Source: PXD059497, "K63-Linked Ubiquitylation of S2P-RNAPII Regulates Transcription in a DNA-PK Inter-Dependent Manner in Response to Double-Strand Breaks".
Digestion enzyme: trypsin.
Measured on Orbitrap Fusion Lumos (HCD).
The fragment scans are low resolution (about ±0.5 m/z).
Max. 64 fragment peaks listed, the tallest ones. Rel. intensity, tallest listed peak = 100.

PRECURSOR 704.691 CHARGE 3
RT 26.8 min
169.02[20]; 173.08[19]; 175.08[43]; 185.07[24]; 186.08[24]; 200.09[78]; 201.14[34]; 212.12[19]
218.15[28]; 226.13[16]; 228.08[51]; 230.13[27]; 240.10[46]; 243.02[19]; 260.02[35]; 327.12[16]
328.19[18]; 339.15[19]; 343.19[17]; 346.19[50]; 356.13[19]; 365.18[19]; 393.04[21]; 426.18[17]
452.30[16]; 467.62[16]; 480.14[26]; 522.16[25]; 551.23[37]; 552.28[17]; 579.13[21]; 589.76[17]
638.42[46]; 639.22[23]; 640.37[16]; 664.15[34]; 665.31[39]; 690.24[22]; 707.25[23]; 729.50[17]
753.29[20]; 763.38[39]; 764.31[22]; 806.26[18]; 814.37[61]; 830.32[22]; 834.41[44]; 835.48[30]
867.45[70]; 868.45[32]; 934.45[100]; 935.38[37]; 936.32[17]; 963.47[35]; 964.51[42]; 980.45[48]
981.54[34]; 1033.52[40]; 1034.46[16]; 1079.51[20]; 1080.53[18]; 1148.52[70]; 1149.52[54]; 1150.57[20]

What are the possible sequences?
NIQKGDYDVVINDYEKAK (99%)

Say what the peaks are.
* 200.09 = a2 or y2-H2O
* 218.15 = y2
* 228.08 = b2
* 339.15 = b3-NH3
* 346.19 = y3
* 356.13 = b3
* 589.76 = y10++
* 638.42 = y5
* 639.22 = y5 M+1
* 753.29 = y6
* 867.45 = y7
* 868.45 = y7 M+1
* 934.45 = b8
* 935.38 = b8 M+1
* 980.45 = y8
* 981.54 = y8 M+1
* 1033.52 = b9
* 1034.46 = b9 M+1
* 1079.51 = y9

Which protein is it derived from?
Exocyst complex component 2 (EXOC2, Q96KP1), residues 293 to 310.

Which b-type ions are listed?
b2, b3, b8 and b9.